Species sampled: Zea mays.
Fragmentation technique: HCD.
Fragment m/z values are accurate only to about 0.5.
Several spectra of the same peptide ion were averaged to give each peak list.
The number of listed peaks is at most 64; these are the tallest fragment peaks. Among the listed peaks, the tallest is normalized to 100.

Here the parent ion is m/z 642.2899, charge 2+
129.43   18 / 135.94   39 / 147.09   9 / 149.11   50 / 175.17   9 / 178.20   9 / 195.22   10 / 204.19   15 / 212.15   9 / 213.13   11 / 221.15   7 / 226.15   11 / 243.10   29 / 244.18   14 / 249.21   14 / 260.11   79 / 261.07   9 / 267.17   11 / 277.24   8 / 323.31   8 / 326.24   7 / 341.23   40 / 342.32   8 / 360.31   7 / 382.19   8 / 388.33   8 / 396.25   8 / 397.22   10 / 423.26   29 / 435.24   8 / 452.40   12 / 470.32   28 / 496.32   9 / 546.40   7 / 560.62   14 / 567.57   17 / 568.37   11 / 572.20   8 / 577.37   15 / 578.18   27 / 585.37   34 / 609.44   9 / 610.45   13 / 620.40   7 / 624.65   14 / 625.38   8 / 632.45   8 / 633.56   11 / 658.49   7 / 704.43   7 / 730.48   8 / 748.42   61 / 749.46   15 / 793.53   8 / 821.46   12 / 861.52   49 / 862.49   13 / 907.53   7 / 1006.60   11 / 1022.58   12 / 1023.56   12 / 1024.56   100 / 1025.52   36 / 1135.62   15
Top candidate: MQYLYDEHGK (confident, 99%)
PTMs: none | Formula: C57H82N14O18S | Intensity explained: 52% | Bond coverage: 8 of 9 | Order not shown by the fragments: M1-Q2
Identified fragments:
147.09: y1
204.19: y2
341.23: y3
470.32: y4
585.37: y5
748.42: y6
861.52: y7
1024.56: y8
260.11: b2
423.26: b3
323.31: y3-H2O
452.40: y4-H2O
1135.62: y9-NH3
243.10: b2-NH3
633.56: prec-H2O²⁺
749.46: y6+i
862.49: y7+i
1025.52: y8+i